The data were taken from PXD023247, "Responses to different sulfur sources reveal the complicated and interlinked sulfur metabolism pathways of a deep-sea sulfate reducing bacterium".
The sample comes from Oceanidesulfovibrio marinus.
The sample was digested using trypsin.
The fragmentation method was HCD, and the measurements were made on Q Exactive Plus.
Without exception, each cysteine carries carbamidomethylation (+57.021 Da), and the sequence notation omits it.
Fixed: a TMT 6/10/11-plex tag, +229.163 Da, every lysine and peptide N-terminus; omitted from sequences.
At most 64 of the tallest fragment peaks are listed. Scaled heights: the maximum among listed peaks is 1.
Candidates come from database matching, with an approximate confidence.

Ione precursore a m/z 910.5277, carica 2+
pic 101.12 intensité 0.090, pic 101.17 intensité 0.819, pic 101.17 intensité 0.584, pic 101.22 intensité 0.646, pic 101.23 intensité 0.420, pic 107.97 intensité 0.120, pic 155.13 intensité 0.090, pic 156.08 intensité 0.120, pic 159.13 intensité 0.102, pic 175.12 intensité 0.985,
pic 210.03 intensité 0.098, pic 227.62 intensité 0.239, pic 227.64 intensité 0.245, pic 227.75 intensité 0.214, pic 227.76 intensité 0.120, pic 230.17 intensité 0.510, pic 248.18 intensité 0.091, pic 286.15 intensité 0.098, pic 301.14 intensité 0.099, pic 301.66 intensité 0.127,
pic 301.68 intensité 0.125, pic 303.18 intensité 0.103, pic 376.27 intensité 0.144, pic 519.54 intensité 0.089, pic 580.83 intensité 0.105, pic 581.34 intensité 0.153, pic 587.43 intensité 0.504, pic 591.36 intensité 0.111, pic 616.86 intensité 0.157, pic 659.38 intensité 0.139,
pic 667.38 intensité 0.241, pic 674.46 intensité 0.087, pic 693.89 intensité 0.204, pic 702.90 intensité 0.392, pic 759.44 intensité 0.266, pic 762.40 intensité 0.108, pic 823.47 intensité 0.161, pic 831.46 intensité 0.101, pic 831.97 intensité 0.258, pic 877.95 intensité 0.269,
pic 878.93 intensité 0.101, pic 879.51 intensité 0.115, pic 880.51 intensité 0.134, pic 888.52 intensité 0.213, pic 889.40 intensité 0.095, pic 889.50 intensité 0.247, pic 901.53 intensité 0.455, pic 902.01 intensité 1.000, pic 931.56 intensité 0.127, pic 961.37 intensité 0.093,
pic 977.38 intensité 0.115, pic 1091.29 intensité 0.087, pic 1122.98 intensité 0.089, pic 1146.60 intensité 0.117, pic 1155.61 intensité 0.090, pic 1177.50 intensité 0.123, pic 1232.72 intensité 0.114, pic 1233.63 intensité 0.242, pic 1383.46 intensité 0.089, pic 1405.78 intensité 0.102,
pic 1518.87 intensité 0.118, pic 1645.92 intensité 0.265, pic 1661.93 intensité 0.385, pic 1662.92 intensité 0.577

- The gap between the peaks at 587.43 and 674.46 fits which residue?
  A gap of 87.03 fits serine (S), residue mass 87.03.

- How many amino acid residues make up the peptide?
  It contains 12 residues.

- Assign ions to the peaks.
  parent-NH3^2 at 902.01, y1 at 175.12, cleaved tag at 230.17, b1 at 587.43, parent-H2O^2 at 901.53, b9^2 at 702.90, b10^2 at 759.44, b11 at 1645.92, y8 at 889.50, y11 at 1233.63, b8^2 at 667.38, b9-H2O^2 at 693.89, b11^2 at 823.47, b7^2 at 616.86, b6^2 at 581.34, y6 at 659.38, b4 at 931.56, y10 at 1146.60, b7 at 1232.72, y2 at 303.18, y2-NH3 at 286.15, b2 at 674.46

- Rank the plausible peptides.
  1. KSQEVMATALQR - secure

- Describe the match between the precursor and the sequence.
  Referenced to the computed m/z of 910.5269, the error is +0.9 ppm.

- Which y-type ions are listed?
  y1, y2, y6, y8, y10 and y11.